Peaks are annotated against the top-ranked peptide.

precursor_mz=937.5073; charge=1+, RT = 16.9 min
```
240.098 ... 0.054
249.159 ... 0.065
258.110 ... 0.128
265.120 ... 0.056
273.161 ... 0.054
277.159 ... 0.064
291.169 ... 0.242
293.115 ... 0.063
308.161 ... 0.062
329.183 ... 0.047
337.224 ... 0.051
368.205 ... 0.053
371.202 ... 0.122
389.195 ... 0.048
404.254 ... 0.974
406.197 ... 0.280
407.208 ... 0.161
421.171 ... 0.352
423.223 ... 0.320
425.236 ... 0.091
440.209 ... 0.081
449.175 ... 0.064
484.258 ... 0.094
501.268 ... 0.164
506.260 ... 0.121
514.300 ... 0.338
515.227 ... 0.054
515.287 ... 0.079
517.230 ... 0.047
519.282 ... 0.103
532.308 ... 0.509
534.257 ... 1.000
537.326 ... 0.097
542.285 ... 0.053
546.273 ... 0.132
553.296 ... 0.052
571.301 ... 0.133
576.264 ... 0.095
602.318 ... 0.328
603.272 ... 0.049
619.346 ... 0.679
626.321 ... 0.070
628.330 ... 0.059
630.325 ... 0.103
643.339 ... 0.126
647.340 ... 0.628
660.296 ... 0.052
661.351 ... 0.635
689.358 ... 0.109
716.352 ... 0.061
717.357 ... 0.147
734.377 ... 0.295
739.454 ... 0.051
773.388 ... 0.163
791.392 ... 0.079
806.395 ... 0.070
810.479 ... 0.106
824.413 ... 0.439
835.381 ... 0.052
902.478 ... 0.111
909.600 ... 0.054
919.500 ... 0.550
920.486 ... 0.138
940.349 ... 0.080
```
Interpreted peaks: [(291.169, "y3"), (404.254, "y4"), (532.308, "y5"), (661.351, "y6"), (824.413, "y7"), (277.159, "b2"), (406.197, "b3"), (534.257, "b4"), (647.340, "b5"), (734.377, "b6"), (791.392, "b7"), (273.161, "y3-H2O"), (514.300, "y5-H2O"), (515.287, "y5-NH3"), (643.339, "y6-H2O"), (806.395, "y7-H2O"), (517.230, "b4-NH3"), (716.352, "b6-H2O"), (773.388, "b7-H2O"), (249.159, "a2"), (506.260, "a4"), (619.346, "a5"), (919.500, "prec-H2O"), (240.098, "internal-EQ-H2O"), (258.110, "internal-EQ"), (265.120, "internal-YE-CO"), (293.115, "internal-YE"), (329.183, "internal-QLS"), (421.171, "internal-YEQ")]
Putative peptide: LYEQLSGK (confidence 0.99)
Mods: none
Calculated mass: 936.4916 Da
Precursor error: +8.9 ppm
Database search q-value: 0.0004

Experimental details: Species of origin: Homo sapiens. The sample: material: pancreatic islets; clinical group: non-diabetic donor; treatment: none (untreated); extract: HLA class I-bound peptides (W6/32 immunoprecipitation). Undigested sample; no protease applied. Instrument = timsTOF SCP.